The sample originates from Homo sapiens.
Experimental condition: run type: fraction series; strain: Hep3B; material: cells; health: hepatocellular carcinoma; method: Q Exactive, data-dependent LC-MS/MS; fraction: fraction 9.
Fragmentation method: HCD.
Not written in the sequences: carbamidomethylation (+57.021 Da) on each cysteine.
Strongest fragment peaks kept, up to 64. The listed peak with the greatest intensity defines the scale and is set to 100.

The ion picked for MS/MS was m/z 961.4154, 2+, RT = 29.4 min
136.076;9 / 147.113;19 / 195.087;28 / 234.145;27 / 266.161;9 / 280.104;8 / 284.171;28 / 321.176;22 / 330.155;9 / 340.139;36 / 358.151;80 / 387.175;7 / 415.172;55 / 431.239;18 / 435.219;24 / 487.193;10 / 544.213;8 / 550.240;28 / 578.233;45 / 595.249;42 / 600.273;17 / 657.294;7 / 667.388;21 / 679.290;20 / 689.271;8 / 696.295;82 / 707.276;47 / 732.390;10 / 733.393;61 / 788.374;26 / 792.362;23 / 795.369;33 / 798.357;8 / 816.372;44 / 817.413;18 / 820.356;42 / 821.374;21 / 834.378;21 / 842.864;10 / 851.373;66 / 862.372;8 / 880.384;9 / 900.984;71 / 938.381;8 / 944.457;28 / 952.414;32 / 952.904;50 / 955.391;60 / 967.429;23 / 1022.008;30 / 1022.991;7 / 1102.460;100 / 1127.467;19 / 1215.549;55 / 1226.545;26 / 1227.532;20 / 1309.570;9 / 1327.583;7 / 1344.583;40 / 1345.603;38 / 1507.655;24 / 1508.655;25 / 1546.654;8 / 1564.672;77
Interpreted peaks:
imm. Y 136.076
y1 147.113
int(GH) 195.087
y2 234.145
y3 321.176
a3 330.155
b3-H2O 340.139
b3 358.151
a4 387.175
b4 415.172
y4 435.219
int(HGYE) 487.193
a5 550.240
b5 578.233
y5 595.249
b6-H2O 689.271
y6 696.295
b6 707.276
a7 792.362
y7 795.369
b7 820.356
y14-NH3^2 842.864
y14^2 851.373
precursor-H2O^2 952.414
precursor-NH3^2 952.904
y8 955.391
b8 967.429
y9 1102.460
b9 1127.467
y10 1215.549
b11-H2O 1309.570
b11 1327.583
y11 1344.583
y12 1507.655
y12 M+1 1508.655
y13-H2O 1546.654
y13 1564.672
Putative IDs: {"YGHGYEIFCVTCNSSK": "almost certain, 99%"}
Modifications: only the fixed ones
Molecular formula: C83H120N22O27S2
Monoisotopic mass: 1920.8135 Da
Share of listed intensity explained: 68%
Precursor neutral mass: 1920.816 Da
Order not shown by the fragments: Y1-G2